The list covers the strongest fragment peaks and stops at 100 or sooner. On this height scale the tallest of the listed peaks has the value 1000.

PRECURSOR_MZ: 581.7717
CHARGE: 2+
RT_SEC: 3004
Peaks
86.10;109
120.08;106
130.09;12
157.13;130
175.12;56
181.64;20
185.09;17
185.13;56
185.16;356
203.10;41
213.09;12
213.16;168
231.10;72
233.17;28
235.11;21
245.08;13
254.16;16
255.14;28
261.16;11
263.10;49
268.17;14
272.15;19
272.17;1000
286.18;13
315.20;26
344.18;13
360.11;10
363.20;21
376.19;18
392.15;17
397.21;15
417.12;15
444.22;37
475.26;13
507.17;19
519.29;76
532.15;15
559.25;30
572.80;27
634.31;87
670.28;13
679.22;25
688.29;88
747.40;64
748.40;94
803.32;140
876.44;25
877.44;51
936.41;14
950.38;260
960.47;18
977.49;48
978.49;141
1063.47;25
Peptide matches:
1. VLFDEDGDPR (0.99)
Modifications: none
Precursor error: -1.2 ppm
Measured neutral mass: 1161.529 Da
Residues the ladder does not order: G7-D8
Ion assignments: 86.10 -> imm(L/I); 120.08 -> imm(F); 175.12 -> y1; 185.09 -> DP-CO internal; 185.16 -> a2; 213.09 -> DP internal; 213.16 -> b2; 233.17 -> LF-CO internal; 235.11 -> FD-CO internal; 245.08 -> DE internal; 254.16 -> y2-H2O; 255.14 -> y2-NH3; 261.16 -> LF internal; 263.10 -> FD internal; 272.17 -> y2; 360.11 -> DED internal; 376.19 -> LFD internal; 392.15 -> FDE internal; 417.12 -> DEDG internal; 444.22 -> y4; 475.26 -> b4; 507.17 -> FDED internal; 559.25 -> y5; 670.28 -> y6-H2O; 688.29 -> y6; 803.32 -> y7; 950.38 -> y8; 1063.47 -> y9
Probably mixed in: AITELDGVTSR/2 at m/z 581.31, with 185.13 -> b2; 286.18 -> b3; 363.20 -> y3; 519.29 -> y5; 634.31 -> y6; 747.40 -> y7; 876.44 -> y8; 977.49 -> y9

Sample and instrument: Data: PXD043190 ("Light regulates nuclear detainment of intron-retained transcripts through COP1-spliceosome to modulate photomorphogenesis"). Sample from Arabidopsis thaliana. Conditions of this sample: genotype: DCS2 overexpression (YFP tag); treatment: immunoprecipitation bait DCS2 (YFP tag). Cleavage enzyme: trypsin. The mass spectrometer used was Orbitrap Fusion, with HCD as the fragmentation method.